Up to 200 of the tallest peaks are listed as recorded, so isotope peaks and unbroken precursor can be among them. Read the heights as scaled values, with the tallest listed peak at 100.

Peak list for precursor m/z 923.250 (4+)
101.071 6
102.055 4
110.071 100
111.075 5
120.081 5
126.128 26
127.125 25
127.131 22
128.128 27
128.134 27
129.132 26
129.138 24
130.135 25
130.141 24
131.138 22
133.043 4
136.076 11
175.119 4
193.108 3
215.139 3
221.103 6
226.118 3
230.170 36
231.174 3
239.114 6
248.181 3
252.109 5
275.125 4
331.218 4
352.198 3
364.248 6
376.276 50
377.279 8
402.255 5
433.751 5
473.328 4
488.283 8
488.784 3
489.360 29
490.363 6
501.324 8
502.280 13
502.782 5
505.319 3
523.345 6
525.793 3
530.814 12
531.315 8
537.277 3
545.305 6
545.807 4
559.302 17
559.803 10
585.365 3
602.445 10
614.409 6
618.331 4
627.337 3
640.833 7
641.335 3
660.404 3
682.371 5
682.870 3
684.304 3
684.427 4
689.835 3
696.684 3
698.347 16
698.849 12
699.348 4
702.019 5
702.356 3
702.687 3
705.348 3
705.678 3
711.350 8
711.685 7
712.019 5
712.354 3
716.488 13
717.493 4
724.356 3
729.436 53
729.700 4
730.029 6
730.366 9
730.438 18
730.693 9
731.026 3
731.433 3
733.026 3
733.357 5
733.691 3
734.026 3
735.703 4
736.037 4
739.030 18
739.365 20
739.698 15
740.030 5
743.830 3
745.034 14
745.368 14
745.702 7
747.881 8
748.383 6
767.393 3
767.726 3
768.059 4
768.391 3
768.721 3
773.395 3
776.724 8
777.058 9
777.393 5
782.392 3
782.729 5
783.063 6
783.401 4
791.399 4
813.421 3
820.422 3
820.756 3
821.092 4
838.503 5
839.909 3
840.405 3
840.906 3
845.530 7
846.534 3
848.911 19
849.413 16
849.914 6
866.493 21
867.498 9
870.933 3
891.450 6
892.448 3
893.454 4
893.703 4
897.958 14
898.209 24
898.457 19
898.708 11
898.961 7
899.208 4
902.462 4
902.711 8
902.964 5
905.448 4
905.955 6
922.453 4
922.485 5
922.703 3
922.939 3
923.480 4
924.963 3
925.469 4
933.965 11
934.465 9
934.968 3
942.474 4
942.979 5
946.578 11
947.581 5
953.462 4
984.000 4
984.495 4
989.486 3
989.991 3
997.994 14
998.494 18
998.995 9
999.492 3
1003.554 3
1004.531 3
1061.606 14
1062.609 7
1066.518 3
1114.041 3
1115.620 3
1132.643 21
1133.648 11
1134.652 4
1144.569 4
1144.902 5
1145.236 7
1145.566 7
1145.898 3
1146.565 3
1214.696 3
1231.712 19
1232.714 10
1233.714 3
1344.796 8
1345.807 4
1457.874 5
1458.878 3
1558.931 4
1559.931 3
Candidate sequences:
1. [+229.1629]-TAVIDHHNYDVSDLGQHTLIVADTENLLK[+229.1629]	99%
Calculated monoisotopic mass: 3688.9466 Da | Cleavages seen: 28 of 28 | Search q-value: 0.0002 | Order not fixed by the main ion series: none
Assigned peaks: 376.28 is y1, 489.36 is y2, 602.45 is y3, 716.49 is y4, 845.53 is y5, 946.58 is y6, 1061.61 is y7, 1132.64 is y8, 1231.71 is y9, 1344.80 is y10, 1457.87 is y11, 1558.93 is y12, 331.22 is b1, 402.26 is b2, 501.32 is b3, 614.41 is b4, 729.44 is b5, 866.49 is b6, 433.75 is b6(2+), 1003.55 is b7, 502.28 is b7(2+), 559.30 is b8(2+), 640.83 is b9(2+), 698.35 is b10(2+), 747.88 is b11(2+), 791.40 is b12(2+), 848.91 is b13(2+), 905.45 is b14(2+), 933.97 is b15(2+), 997.99 is b16(2+), 1066.52 is b17(2+), 711.35 is b17(3+), 745.03 is b18(3+), 782.73 is b19(3+), 820.42 is b20(3+), 1115.62 is y8-NH3, 689.84 is b10-NH3(2+), 782.39 is b12-H2O(2+), 839.91 is b13-H2O(2+), 924.96 is b15-H2O(2+), 989.49 is b16-NH3(2+), 473.33 is a3, 838.50 is a6, 215.14 is internal TL, 221.10 is internal HT-H2O, 239.11 is internal HT, 252.11 is internal HN, 275.13 is internal HH, 352.20 is internal HTL, 101.07 is Q immonium, 102.06 is E immonium, 110.07 is H immonium, 136.08 is Y immonium, 230.17 is tag ion, 126.13 is tag reporter, 127.13 is tag reporter, 127.13 is tag reporter, 128.13 is tag reporter, 128.13 is tag reporter, 129.13 is tag reporter, 129.14 is tag reporter, 130.14 is tag reporter, 130.14 is tag reporter, 131.14 is tag reporter, 111.08 is H immonium+i, 231.17 is tag ion+i, 377.28 is y1+i, 490.36 is y2+i, 502.78 is b7(2+)+i, 559.80 is b8(2+)+i, 641.34 is b9(2+)+i, 698.85 is b10(2+)+i, 699.35 is b10(2+)+2i, 711.69 is b17(3+)+i, 712.02 is b17(3+)+2i, 712.35 is b17(3+)+3i, 717.49 is y4+i, 745.37 is b18(3+)+i, 745.70 is b18(3+)+2i, 748.38 is b11(2+)+i, 783.06 is b19(3+)+i, 783.40 is b19(3+)+2i, 820.76 is b20(3+)+i, 821.09 is b20(3+)+2i, 840.41 is b13-H2O(2+)+i, 840.91 is b13-H2O(2+)+2i, 846.53 is y5+i, 849.41 is b13(2+)+i, 849.91 is b13(2+)+2i, 867.50 is b6+i, 905.96 is b14(2+)+i, 925.47 is b15-H2O(2+)+i, 934.47 is b15(2+)+i, 934.97 is b15(2+)+2i, 947.58 is y6+i, 989.99 is b16-NH3(2+)+i, 998.49 is b16(2+)+i, 999.00 is b16(2+)+2i, 999.49 is b16(2+)+3i, 1062.61 is y7+i, 1133.65 is y8+i, 1134.65 is y8+2i, 1232.71 is y9+i, 1233.71 is y9+2i, 1345.81 is y10+i, 1458.88 is y11+i, 1559.93 is y12+i

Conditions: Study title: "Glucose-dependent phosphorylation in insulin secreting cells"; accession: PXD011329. This one is from Rattus norvegicus. Experimental condition: strain: INS-1E; material: cell lysate; medium: Krebs-Ringer bicarbonate HEPES buffer; extract: TiO2 phosphopeptide-enriched; multiplexed conditions: high glucose 16.7 mM and low glucose 2.5 mM at 5, 30 and 60 min. Proteins were digested with trypsin. The experiment used LTQ Orbitrap Elite as its mass spectrometer.